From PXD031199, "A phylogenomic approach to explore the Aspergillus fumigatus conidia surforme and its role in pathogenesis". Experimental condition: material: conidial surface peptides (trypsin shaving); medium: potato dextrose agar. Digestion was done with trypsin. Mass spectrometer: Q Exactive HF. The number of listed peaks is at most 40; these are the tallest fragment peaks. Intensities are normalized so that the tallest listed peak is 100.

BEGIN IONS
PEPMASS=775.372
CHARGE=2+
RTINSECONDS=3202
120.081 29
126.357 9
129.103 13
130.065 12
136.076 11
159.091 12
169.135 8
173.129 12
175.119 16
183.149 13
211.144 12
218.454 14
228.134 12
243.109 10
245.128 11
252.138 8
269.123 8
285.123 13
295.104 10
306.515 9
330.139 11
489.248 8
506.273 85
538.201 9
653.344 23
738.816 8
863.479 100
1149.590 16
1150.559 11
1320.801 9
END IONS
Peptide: AGNSAGNDPLFPFSR - 0.99
Modified residues: none | Chemical formula: C68H100N20O22 | Calculated monoisotopic mass: 1548.7321 Da | Share of listed intensity explained: 64% | Backbone bonds with an ion: 7 of 14 | Measured neutral mass: 1548.729 Da | Cleavage: one end was not made by the enzyme | Order not fixed by the main ion series: A1-N3, G6-D8, P9-L10, P12-S14
Assignments:
y1 175.119
y4 506.273
y5 653.344
y7 863.479
y10 1149.590
b3 243.109
b4 330.139
y2-17 245.128
y4-17 489.248
internal PL-28 183.149
internal PL 211.144
immonium F 120.081